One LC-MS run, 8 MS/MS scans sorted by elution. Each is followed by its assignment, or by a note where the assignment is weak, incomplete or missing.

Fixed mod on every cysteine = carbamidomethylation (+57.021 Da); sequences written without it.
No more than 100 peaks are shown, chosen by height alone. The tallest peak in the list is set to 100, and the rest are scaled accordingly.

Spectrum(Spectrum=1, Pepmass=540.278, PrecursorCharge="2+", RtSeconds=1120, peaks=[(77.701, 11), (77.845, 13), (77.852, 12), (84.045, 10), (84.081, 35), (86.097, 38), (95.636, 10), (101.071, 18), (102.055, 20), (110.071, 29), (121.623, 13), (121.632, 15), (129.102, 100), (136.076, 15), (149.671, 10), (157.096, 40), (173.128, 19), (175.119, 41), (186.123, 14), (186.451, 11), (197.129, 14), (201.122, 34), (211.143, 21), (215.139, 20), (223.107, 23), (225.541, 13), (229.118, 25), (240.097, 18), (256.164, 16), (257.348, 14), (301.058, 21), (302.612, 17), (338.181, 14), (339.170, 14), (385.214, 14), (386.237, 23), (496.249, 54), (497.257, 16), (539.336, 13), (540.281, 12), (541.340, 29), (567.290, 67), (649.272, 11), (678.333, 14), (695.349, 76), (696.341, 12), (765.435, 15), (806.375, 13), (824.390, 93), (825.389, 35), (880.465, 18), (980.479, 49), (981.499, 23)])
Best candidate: VGVEQAGTYR, probability 0.99
Bond coverage: 8 of 9 | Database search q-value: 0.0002 | Protein match: 1,4-alpha-glucan-branching enzyme (ASPBRDRAFT_165825, A0A1L9UZT2) | Observed mass: 1078.541 Da
What each peak is:
m/z 129.10: a2
m/z 824.39: y7
m/z 695.35: y6
m/z 567.29: y5
m/z 496.25: y4
m/z 980.48: y9
m/z 175.12: y1
m/z 157.10: b2
m/z 825.39: y7 iso1
m/z 201.12: VE-CO internal
m/z 229.12: VE internal
m/z 102.06: immonium E
m/z 101.07: immonium Q
m/z 497.26: y4 iso1
m/z 256.16: b3
m/z 136.08: immonium Y
m/z 339.17: y6-H2O²⁺
m/z 678.33: y6-NH3
m/z 338.18: y2
m/z 385.21: b4
m/z 806.38: y7-H2O
m/z 84.05: immonium E-H2O

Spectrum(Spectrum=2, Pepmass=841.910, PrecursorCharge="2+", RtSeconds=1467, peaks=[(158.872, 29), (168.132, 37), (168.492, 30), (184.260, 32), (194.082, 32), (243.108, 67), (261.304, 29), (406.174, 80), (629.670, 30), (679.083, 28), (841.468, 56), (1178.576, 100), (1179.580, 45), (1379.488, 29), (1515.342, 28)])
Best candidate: NQYVPGSGEGHALEPK, probability 0.60
Observed mass: 1681.805 Da
What each peak is:
m/z 1178.58: y12
m/z 406.17: b3
m/z 243.11: b2
m/z 1179.58: y12 iso1

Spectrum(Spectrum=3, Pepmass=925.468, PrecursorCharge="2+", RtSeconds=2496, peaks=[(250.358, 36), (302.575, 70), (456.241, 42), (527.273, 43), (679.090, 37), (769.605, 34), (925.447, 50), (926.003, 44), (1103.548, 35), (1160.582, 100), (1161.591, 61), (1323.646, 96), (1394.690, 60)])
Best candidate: AAAELAYGADSAVLKEDR, probability 0.60
Observed mass: 1848.921 Da
What each peak is:
m/z 1160.58: y11
m/z 1323.65: y12
m/z 1161.59: y11 iso1
m/z 1394.69: y13
m/z 527.27: b6
m/z 456.24: b5
m/z 1103.55: y10

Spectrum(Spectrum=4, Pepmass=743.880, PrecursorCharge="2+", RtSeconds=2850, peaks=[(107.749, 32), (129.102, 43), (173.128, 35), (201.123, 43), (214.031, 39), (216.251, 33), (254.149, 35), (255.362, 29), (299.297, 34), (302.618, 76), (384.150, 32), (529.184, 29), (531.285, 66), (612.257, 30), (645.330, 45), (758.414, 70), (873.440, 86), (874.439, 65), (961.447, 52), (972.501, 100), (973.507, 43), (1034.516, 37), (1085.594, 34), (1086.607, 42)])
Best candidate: ENGTLVDLNPTTGR, probability 0.90
Bond coverage: 6 of 13 | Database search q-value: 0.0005 | Protein match: SnoaL-like domain-containing protein (ASPBRDRAFT_34423, A0A1L9U612) | Observed mass: 1485.745 Da
What each peak is:
m/z 972.50: y9
m/z 873.44: y8
m/z 758.41: y7
m/z 531.29: y5
m/z 874.44: y8 iso1
m/z 645.33: y6
m/z 973.51: y9 iso1
m/z 1085.59: y10
m/z 384.15: b4-H2O

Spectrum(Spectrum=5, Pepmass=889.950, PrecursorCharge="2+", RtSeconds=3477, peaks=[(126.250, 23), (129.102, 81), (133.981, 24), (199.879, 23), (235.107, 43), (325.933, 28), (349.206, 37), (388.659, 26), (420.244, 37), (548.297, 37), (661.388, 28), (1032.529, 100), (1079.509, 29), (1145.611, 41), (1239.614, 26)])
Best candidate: GVFSDQIDQQIQATTK, probability 0.90
Bond coverage: 6 of 15 | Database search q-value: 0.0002 | Protein match: Importin subunit alpha (ASPBRDRAFT_69377, A0A1L9U5E8) | Observed mass: 1777.885 Da
What each peak is:
m/z 1032.53: y9
m/z 129.10: a2
m/z 235.11: FS internal
m/z 1145.61: y10
m/z 349.21: y3
m/z 420.24: y4
m/z 548.30: y5
m/z 661.39: y6

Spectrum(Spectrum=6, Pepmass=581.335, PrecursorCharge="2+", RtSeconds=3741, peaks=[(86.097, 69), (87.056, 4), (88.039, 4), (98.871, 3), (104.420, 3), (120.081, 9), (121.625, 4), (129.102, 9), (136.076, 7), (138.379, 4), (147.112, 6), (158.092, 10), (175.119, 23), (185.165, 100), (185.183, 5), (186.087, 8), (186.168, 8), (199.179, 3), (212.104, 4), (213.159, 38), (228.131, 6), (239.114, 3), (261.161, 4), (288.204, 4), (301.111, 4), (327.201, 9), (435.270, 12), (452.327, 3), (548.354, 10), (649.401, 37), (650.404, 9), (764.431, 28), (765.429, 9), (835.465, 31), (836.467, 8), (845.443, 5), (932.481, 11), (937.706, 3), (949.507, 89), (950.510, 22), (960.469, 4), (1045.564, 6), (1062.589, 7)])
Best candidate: VLNADTLFIR, probability 0.99
Bond coverage: 9 of 9 | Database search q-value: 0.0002 | Protein match: Probable endonuclease LCL3 (ASPBRDRAFT_124683, A0A1L9ULF2) | Observed mass: 1160.655 Da
What each peak is:
m/z 185.17: a2
m/z 949.51: y8
m/z 86.10: immonium L/I
m/z 213.16: b2
m/z 649.40: y5
m/z 835.47: y7
m/z 764.43: y6
m/z 175.12: y1
m/z 950.51: y8 iso1
m/z 435.27: y3
m/z 932.48: y8-NH3
m/z 158.09: y1-NH3
m/z 548.35: y4
m/z 765.43: y6 iso1
m/z 120.08: immonium F
m/z 327.20: b3
m/z 650.40: y5 iso1
m/z 836.47: y7 iso1
m/z 186.09: NA internal
m/z 186.17: a2 iso1
m/z 1062.59: y9
m/z 228.13: LN internal
m/z 1045.56: y9-NH3
m/z 87.06: immonium N
m/z 288.20: y2
m/z 88.04: immonium D
m/z 261.16: LF internal

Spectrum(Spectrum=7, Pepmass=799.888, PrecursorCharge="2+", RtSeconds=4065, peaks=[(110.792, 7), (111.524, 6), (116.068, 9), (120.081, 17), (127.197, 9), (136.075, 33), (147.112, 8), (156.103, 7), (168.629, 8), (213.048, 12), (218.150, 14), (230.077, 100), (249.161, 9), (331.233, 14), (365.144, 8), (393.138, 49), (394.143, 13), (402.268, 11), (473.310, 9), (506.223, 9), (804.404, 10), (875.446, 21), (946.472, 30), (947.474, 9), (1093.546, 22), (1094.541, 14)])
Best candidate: DNYLFAATDDAAIAK, probability 0.99
Bond coverage: 11 of 14 | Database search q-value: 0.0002 | Protein match: Protein disulfide-isomerase (ASPBRDRAFT_191653, A0A1L9UUR7) | Observed mass: 1597.761 Da
What each peak is:
m/z 230.08: b2
m/z 393.14: b3
m/z 136.08: immonium Y
m/z 946.47: y10
m/z 1093.55: y11
m/z 875.45: y9
m/z 120.08: immonium F
m/z 218.15: y2
m/z 1094.54: y11 iso1
m/z 331.23: y3
m/z 394.14: b3 iso1
m/z 213.05: b2-NH3
m/z 402.27: y4
m/z 804.40: y8
m/z 506.22: b4
m/z 473.31: y5
m/z 947.47: y10 iso1
m/z 147.11: y1
m/z 365.14: a3

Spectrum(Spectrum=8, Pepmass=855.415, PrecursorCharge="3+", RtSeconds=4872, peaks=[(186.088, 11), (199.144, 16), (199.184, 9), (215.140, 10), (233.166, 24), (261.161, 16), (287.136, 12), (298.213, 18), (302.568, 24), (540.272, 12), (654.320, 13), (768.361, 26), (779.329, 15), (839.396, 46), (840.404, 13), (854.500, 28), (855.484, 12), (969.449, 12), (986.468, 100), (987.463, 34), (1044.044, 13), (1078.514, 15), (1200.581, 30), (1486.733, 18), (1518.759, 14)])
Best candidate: FLCTEGAWITGQTIFANGGYTTR, probability 0.90
Bond coverage: 9 of 22 | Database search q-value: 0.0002 | Protein match: Short-chain dehydrogenase (ASPBRDRAFT_130005, A0A1L9UE14) | Observed mass: 2563.223 Da
What each peak is:
m/z 986.47: y9
m/z 839.40: y8
m/z 1200.58: y11
m/z 768.36: y7
m/z 233.17: a2
m/z 1486.73: y14
m/z 261.16: b2
m/z 779.33: b7
m/z 1078.51: b9
m/z 840.40: y8 iso1
m/z 654.32: y6
m/z 969.45: y9-NH3
m/z 287.14: TGQ internal
m/z 540.27: y4
m/z 186.09: GQ internal
m/z 215.14: IT internal

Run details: The sample material stems from Aspergillus brasiliensis CBS 101740. Conditions of this sample: strain: CBS 101740; material: conidia; treatment: pulsed light; dose: 1.24 J/cm2. Digest: trypsin. Instrument used: Q Exactive HF.